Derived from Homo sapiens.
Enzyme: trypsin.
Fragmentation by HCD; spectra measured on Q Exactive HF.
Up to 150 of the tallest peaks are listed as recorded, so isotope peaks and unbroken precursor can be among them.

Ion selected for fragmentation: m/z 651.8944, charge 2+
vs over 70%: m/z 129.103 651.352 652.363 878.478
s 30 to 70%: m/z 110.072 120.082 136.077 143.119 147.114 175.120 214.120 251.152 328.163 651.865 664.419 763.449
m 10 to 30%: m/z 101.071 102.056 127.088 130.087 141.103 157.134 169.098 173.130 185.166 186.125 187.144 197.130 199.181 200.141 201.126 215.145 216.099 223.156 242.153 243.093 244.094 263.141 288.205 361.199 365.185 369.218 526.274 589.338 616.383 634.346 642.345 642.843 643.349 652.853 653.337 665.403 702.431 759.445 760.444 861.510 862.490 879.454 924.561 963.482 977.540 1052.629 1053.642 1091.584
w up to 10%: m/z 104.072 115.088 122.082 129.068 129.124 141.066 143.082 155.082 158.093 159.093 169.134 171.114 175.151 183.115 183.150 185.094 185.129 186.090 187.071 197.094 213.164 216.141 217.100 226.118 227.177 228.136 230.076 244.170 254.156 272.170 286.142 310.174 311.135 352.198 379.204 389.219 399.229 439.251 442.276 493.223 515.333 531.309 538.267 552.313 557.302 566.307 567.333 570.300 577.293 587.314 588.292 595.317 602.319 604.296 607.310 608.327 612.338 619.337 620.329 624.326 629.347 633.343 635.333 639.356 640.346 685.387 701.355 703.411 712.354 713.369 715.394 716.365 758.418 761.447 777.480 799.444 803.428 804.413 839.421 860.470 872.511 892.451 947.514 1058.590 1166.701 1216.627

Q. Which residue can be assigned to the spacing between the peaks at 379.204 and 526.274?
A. The gap amounts to 147.070; the matching residue is phenylalanine (F) at residue mass 147.068.

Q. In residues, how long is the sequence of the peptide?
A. Peptide length = 11 residues.

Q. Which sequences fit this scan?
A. HLQFIPVVPPR (almost certain)

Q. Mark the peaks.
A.
  175.120 y1+
  120.082 Imm-F
  110.072 Imm-H
  251.152 b2+
  664.419 y6+
  223.156 a2+
  1052.629 y9+
  101.071 Imm-Q
  361.199 b3-H2O+
  924.561 y8+
  526.274 b4+
  369.218 y3+
  639.356 b5+
  272.170 y2+
  352.198 y3-NH3+
  777.480 y7+
  389.219 int(LQF)
  158.093 y1-NH3+
  379.204 b3+

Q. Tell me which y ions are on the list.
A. y1, y2, y3, y6, y7, y8 and y9.

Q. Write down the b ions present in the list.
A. b2, b3, b4 and b5.

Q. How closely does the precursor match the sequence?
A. The computed m/z is 651.8877; the error is therefore +10.3 ppm.

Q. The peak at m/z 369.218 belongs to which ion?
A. m/z 369.218 = y3+; the last 3 residues (PPR), charge 1+.